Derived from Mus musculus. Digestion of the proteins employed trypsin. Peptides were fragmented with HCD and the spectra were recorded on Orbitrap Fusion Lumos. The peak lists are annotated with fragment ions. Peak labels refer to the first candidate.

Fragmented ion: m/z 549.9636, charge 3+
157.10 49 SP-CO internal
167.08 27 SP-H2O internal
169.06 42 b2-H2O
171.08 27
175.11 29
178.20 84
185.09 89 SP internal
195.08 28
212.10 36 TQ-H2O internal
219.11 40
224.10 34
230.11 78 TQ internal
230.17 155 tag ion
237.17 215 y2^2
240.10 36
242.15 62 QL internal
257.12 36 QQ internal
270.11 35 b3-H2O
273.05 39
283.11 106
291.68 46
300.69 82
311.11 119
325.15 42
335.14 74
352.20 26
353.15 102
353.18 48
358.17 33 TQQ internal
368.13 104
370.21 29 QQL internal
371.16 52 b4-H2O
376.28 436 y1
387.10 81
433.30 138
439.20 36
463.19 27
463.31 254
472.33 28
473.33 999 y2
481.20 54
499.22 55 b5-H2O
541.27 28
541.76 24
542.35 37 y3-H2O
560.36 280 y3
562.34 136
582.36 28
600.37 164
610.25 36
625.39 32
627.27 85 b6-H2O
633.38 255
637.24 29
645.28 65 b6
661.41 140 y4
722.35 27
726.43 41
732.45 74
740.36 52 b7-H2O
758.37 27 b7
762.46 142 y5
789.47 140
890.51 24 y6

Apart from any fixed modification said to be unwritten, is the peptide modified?
Yes, the peptide has a TMT 6/10/11-plex tag on K13.

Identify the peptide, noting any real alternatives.
EGTTQQLQTTSPK(+229.16)
Match probability: 0.99
Other candidates: -